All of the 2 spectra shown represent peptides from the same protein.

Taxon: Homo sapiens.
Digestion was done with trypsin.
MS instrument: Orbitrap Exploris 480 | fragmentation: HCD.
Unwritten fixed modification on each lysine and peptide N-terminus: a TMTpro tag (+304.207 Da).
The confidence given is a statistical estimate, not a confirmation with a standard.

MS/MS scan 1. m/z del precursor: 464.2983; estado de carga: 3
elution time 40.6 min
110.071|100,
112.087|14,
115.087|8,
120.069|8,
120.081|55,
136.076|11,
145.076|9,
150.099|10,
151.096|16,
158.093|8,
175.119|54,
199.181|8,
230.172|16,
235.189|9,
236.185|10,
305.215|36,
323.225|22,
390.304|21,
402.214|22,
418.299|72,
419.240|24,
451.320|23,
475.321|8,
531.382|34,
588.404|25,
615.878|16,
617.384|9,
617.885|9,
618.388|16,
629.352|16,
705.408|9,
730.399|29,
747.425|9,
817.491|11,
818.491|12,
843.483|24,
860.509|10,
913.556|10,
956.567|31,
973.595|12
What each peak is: y1 +R 175.119 | y3 +PF 419.240 | y6 +TAR 747.425 | y7 +L 860.509 | y8 +I 973.595 | b1 +I 418.299 | b2 +I 531.382 | y1-NH3 158.093 | y3-NH3 402.214 | y5-NH3 629.352 | y6-NH3 730.399 | y7-NH3 843.483 | y8-NH3 956.567 | a1 390.304 | imm R-NH3 112.087 | imm F 120.081 | whole tag 305.215
Interpretation: IILTARPFR
Posterior probability: 99%

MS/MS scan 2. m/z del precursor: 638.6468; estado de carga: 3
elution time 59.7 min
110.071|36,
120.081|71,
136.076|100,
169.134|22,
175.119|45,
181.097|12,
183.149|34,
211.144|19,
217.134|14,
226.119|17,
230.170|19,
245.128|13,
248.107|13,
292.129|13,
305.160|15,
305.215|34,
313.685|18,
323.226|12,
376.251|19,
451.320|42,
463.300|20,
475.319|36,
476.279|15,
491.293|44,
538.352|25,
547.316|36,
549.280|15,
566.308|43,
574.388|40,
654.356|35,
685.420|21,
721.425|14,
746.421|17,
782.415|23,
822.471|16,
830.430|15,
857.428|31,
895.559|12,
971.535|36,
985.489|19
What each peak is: y1 +R 175.119 | y4 +PFF 566.308 | y6 +YQ 857.428 | y8 +GA 985.489 | b1 +W 491.293 | b2 +Y 654.356 | b3 +Q 782.415 | y2-NH3 305.160 | y4-NH3 549.280 | a1 463.300 | internal PF-CO 217.134 | internal QP 226.119 | internal PF 245.128 | internal YQ 292.129 | imm F 120.081 | imm Y 136.076 | whole tag 305.215
Interpretation: WYQM[+15.9949]GAYQPFFR
Posterior probability: 99%

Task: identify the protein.
Neutral alpha-glucosidase AB (GANAB, Q14697).

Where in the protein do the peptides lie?
IILTARPFR (149-157), WYQMGAYQPFFR (663-674).

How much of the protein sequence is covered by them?
2% coverage, from 21 of 944 residues.